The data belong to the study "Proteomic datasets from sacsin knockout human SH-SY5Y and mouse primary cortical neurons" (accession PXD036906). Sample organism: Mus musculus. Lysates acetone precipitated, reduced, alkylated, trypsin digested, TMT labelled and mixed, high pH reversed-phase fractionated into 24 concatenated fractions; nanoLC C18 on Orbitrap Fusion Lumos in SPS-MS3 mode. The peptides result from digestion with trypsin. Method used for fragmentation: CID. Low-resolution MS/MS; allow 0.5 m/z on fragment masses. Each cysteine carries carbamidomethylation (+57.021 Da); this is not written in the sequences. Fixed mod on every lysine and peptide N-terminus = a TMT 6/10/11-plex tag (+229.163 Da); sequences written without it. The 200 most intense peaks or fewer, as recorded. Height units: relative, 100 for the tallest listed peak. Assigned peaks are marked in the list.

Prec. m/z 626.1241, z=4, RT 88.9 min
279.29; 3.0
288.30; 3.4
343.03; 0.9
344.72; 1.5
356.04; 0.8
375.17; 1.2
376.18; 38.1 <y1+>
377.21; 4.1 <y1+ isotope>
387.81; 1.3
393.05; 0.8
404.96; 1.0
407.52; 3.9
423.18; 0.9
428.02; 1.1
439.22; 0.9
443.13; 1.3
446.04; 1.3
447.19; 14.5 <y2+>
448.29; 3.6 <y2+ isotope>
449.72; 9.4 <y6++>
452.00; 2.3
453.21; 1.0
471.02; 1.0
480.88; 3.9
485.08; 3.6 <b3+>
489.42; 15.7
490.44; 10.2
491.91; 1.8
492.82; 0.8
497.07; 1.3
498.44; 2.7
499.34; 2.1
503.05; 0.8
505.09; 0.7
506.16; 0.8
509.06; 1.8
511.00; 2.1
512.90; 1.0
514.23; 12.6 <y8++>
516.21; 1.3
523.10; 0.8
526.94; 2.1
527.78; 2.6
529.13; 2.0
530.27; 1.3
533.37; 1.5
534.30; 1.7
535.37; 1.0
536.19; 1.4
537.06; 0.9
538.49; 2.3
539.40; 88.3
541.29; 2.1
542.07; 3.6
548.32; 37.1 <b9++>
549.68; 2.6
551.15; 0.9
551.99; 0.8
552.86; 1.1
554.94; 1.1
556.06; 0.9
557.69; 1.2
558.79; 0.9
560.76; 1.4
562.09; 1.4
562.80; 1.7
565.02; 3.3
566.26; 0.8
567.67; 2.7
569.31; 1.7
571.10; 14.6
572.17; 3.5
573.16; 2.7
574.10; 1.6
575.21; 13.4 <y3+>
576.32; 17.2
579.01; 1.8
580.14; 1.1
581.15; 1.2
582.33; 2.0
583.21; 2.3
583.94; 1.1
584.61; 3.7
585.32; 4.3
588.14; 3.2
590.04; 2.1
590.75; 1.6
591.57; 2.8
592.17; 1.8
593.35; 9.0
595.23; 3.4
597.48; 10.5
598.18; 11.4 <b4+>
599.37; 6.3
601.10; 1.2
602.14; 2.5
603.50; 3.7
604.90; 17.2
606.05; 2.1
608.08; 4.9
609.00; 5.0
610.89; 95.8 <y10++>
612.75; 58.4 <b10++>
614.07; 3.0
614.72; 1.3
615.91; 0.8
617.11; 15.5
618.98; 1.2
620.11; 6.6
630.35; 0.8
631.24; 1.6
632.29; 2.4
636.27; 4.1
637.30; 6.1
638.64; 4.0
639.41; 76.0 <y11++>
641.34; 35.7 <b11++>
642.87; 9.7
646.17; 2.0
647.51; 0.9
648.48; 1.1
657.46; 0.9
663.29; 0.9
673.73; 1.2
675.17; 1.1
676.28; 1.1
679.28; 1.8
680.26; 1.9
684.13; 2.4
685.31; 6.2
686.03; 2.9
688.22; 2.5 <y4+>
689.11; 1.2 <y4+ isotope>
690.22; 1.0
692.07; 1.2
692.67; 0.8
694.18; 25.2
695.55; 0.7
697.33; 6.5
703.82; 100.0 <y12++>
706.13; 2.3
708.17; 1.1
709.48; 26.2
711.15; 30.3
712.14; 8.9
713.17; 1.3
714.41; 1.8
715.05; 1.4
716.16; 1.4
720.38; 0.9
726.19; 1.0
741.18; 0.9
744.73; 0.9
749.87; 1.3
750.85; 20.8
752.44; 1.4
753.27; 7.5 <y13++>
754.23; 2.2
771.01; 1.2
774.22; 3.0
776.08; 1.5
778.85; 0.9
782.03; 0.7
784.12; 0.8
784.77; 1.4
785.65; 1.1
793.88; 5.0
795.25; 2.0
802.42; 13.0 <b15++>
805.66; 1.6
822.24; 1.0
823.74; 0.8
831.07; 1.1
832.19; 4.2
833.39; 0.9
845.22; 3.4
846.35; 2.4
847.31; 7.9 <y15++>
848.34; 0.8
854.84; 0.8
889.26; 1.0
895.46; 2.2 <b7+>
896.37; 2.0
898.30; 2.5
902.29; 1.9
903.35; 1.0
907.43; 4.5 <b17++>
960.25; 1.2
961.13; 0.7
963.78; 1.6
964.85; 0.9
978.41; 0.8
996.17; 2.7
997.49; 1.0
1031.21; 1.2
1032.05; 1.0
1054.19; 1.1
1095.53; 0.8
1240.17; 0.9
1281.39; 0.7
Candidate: SPALLPSTVEGPPGAPLLQAK
Match confidence: 99%
Modifications: only the fixed ones
Elemental formula: C109[13C]8H195N25[15N]2O32
Theoretical neutral mass: 2500.4671 Da
Precursor error: +0.1 ppm
Cleavages seen: 14 of 20
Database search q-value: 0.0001
From protein: 182 kDa tankyrase-1-binding protein (Tnks1bp1, P58871)
Location: 568-588
Organism: Mus musculus
Order not shown by the fragments: S1-A3, L5-P6, G14-A15, P16-L17